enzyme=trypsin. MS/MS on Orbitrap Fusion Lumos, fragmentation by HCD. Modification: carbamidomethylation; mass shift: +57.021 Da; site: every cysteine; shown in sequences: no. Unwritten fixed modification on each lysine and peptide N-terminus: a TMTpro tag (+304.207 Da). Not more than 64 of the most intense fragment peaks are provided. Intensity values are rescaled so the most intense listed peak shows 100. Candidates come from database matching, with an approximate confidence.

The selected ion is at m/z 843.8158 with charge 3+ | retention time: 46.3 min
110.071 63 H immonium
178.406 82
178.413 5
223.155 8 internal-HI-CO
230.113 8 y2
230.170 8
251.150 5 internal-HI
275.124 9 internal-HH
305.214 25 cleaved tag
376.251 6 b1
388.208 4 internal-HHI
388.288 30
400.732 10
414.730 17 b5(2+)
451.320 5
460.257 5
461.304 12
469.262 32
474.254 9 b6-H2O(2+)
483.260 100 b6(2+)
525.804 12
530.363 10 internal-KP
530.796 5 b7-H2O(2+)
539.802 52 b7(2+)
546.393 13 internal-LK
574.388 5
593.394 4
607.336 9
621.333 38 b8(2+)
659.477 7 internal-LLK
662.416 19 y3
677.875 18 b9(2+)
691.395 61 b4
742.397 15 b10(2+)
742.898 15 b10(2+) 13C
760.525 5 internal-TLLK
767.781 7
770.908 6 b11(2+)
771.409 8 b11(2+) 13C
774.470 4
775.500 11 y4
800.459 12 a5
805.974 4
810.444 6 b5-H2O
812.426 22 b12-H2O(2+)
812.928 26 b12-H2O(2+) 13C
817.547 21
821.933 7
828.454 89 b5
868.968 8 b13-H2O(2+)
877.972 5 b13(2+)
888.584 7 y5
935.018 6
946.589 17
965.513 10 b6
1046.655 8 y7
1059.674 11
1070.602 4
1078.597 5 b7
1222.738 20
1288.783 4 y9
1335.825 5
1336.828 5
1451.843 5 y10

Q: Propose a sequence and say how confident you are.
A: ALSDHHIYLEGTLLKPN
Conf.: 99%
Alternative assignments: none in contention

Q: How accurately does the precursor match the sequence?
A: From the calculated m/z, 843.8155, an error of +0.3 ppm follows.

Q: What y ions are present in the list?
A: y2, y3, y4, y5, y7, y9 and y10.